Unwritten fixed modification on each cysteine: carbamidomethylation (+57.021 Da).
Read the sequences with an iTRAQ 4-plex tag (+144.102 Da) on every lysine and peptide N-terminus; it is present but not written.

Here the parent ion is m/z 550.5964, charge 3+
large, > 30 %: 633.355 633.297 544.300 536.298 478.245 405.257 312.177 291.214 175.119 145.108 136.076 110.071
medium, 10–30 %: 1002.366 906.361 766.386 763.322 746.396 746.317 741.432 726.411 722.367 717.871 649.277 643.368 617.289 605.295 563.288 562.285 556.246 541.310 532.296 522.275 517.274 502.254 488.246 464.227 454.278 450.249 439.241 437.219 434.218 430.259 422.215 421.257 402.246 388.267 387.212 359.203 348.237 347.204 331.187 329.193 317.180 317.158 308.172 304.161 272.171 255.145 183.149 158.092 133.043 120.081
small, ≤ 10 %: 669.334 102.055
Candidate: WVNVTCEEESPR (prob. 99%)
Formula: C67[13C]3H108N19[15N]O24S | Calculated mass: 1648.7637 Da | Precursor mass error: +2.2 ppm | Intensity explained: 28% | Bonds covered: 10 of 11 | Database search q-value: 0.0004 | Source protein: Kelch-like protein 10 (Klhl10, Q9D5V2) | Observed mass: 1648.767 Da | Order not fixed by the main ion series: C6-E7
Peak assignments: [(102.055, "imm. E"), (133.043, "imm. C(cam)"), (145.108, "intact tag"), (158.092, "y1-NH3"), (175.119, "y1"), (255.145, "y2-NH3"), (272.171, "y2"), (331.187, "b1"), (359.203, "y3"), (430.259, "b2"), (488.246, "y4"), (544.300, "b3"), (617.289, "y5"), (643.368, "b4"), (726.411, "b5-H2O"), (906.361, "y7")]

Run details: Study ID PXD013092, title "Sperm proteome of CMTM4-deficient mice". The analysed material came from Mus musculus. Conditions of this sample: material: sperm; itraq mix: Cmtm4 knockout and wild type. Digestion of the proteins employed trypsin. Measured on Q Exactive.